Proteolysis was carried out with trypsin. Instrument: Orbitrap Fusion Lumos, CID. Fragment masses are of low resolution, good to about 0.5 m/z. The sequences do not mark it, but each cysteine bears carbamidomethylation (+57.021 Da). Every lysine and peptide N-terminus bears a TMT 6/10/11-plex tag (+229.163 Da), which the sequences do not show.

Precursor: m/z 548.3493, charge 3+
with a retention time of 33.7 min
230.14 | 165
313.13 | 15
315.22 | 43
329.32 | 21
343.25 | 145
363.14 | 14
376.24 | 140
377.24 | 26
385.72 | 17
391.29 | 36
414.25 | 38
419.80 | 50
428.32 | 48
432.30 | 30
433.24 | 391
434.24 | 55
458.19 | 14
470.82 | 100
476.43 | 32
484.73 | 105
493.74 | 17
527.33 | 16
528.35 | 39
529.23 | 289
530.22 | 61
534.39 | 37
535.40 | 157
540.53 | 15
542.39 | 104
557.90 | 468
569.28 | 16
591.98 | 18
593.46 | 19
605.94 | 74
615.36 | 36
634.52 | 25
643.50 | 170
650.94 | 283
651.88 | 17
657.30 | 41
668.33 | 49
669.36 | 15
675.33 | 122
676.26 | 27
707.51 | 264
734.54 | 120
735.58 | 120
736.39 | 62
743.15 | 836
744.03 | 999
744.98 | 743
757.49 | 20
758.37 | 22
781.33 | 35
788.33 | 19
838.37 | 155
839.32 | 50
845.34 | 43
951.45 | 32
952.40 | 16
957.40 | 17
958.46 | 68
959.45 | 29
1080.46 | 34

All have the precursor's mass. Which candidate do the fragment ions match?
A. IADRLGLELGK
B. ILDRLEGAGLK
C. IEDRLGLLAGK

Answer: A
The counts of b and y ions that match are 16 for A, 4 for B and 9 for C.

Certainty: 99%
Marked peaks:
* 315.22 = a1+
* 343.25 = b1+ or b4++
* 376.24 = y1+
* 377.24 = y1+ iso1
* 414.25 = b2+
* 433.24 = y2+
* 434.24 = y2+ iso1
* 470.82 = y7-H2O++
* 484.73 = b7++
* 528.35 = y3-H2O+
* 529.23 = b3+
* 530.22 = b3+ iso1
* 542.39 = precursor-H2O+++
* 557.90 = y8++
* 605.94 = b9++
* 615.36 = y9++
* 634.52 = b10++
* 650.94 = y10++
* 668.33 = b4-NH3+
* 669.36 = b4-NH3+ iso1
* 675.33 = y4+
* 676.26 = y4+ iso1
* 845.34 = y6+
* 958.46 = y7+
* 959.45 = y7+ iso1